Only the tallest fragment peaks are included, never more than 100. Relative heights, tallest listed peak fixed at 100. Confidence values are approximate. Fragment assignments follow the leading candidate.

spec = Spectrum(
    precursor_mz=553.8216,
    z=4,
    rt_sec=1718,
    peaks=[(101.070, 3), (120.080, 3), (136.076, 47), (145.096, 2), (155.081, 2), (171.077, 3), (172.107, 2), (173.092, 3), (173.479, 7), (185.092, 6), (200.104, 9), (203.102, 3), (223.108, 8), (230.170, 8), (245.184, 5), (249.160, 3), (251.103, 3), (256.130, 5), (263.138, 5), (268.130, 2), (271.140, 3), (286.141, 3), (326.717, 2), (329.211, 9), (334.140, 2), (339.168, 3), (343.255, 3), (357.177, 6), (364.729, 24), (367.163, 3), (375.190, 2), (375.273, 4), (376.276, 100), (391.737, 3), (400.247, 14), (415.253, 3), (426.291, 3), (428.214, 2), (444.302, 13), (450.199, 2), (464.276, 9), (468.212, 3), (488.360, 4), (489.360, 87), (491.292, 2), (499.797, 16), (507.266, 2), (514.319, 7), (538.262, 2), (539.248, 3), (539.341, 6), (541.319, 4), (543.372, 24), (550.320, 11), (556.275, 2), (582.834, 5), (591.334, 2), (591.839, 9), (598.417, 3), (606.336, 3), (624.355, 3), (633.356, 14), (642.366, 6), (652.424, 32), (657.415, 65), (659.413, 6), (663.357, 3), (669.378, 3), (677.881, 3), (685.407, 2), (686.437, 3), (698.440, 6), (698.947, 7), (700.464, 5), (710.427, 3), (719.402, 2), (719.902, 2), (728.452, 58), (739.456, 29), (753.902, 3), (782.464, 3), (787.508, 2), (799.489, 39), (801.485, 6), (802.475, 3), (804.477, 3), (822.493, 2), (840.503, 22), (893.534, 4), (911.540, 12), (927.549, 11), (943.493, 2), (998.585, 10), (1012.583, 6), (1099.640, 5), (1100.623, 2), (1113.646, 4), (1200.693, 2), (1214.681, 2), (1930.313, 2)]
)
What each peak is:
- y1, 376.276
- y2, 489.360
- y2++, 245.184
- y3, 652.424
- y3++, 326.717
- y4, 739.456
- y5, 840.503
- y6, 911.540
- y7, 1012.583
- y8, 1113.646
- y9, 1214.681
- b1, 343.255
- b2, 444.302
- b3, 543.372
- b4, 657.415
- b5, 728.452
- b6, 799.489
- b7, 927.549
- b8, 998.585
- b9, 1099.640
- y5-H2O, 822.493
- y6-H2O, 893.534
- b2-H2O, 426.291
- b6-NH3, 782.464
- int AT-CO, 145.096
- int AT-H2O, 155.081
- int AQ-CO, 172.107
- int AT, 173.092
- int TT-H2O, 185.092
- int AQ, 200.104
- int TT, 203.102
- int SY-CO, 223.108
- int SY, 251.103
- int AAQ, 271.140
- int ATTT, 375.190
- Imm-Q, 101.070
- Imm-Y, 136.076
- cleaved tag, 230.170
Candidate: (tmt)-LTVNAAQATTTATSYLK(tmt) 0.99
Mass error: +2.6 ppm
Explained intensity: 69%
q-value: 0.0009
Order not fixed by the main ion series: none

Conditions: Sample organism: Chlamydomonas reinhardtii. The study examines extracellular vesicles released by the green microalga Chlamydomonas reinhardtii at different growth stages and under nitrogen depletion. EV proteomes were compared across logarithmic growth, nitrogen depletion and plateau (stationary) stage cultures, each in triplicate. Experimental condition: material: extracellular vesicles from culture medium. Proteins were subjected to digestion with trypsin. Fragmentation was carried out by HCD, with Orbitrap Fusion as the instrument.